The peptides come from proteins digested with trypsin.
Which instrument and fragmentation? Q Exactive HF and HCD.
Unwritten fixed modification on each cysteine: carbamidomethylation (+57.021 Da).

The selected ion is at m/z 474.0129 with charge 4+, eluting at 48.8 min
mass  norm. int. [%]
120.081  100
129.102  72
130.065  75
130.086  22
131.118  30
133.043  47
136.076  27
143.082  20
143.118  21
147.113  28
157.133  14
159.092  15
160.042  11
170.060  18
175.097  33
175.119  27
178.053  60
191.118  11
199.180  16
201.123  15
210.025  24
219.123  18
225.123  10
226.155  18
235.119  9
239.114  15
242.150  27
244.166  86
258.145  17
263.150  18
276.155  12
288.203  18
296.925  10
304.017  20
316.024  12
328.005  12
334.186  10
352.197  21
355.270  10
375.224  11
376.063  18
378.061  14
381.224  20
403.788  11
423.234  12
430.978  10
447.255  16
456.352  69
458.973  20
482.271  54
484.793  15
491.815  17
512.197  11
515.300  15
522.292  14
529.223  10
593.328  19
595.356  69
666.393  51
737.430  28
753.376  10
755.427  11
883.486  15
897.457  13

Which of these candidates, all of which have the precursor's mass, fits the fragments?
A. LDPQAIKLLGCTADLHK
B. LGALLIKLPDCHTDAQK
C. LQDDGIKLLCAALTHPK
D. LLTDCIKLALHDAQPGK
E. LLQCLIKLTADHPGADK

Candidate C: LQDDGIKLLCAALTHPK.

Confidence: 99%
Ion assignments:
mz,ion
129.102,y(1)-H2O
130.086,y(1)-NH3
133.043,imm(C(cam))
147.113,y(1)
191.118,y(3)++
225.123,b(2)-NH3
226.155,y(2)-H2O
242.150,b(2)
244.166,y(2)
334.186,internal-LTH-H2O
352.197,internal-LTH
355.270,internal-IKL
381.224,y(3)
423.234,internal-ALTH
482.271,y(4)
512.197,b(5)-NH3
515.300,internal-KLLC
529.223,b(5)
595.356,y(5)
666.393,y(6)
737.430,y(7)
753.376,b(7)-NH3
883.486,b(8)
897.457,y(8)